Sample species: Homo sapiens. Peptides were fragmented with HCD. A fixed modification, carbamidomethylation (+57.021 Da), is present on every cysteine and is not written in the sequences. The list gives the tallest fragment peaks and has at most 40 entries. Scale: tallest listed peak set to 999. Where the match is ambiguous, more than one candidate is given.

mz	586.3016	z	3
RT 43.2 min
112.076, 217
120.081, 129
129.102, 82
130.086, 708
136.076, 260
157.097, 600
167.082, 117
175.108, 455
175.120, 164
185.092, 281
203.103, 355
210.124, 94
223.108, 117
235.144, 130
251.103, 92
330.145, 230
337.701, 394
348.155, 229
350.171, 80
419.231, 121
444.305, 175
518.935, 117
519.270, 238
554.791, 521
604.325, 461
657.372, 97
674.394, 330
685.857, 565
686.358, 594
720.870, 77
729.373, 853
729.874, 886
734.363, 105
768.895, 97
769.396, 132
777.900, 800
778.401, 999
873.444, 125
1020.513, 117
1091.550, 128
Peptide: TTPSYVAFTDTERLVG, strong, 90%
Modifications: none
Molecular formula: C78H121N19O27
Theoretical neutral mass: 1755.8679 Da
Intensity explained: 83%
Stretches of unproven order: F8-D10, T11-L14, V15-G16
Ions assigned:
m/z 175.11: y(2)
m/z 674.39: y(6)
m/z 337.70: y(6)²⁺
m/z 519.27: y(9)²⁺
m/z 554.79: y(10)²⁺
m/z 604.33: y(11)²⁺
m/z 685.86: y(12)²⁺
m/z 729.37: y(13)²⁺
m/z 777.90: y(14)²⁺
m/z 518.94: y(14)³⁺
m/z 203.10: b(2)
m/z 157.10: y(2)-H2O
m/z 873.44: y(8)-NH3
m/z 1020.51: y(9)-NH3
m/z 1091.55: y(10)-NH3
m/z 768.90: y(14)-H2O²⁺
m/z 769.40: y(14)-NH3²⁺
m/z 185.09: b(2)-H2O
m/z 223.11: int(SY-CO)
m/z 251.10: int(SY)
m/z 330.15: int(PSY-H2O)
m/z 348.16: int(PSY)
m/z 419.23: int(VAFT)
m/z 120.08: imm. F
m/z 136.08: imm. Y
m/z 686.36: y(12)²⁺ 13C
m/z 729.87: y(13)²⁺ 13C
m/z 778.40: y(14)²⁺ 13C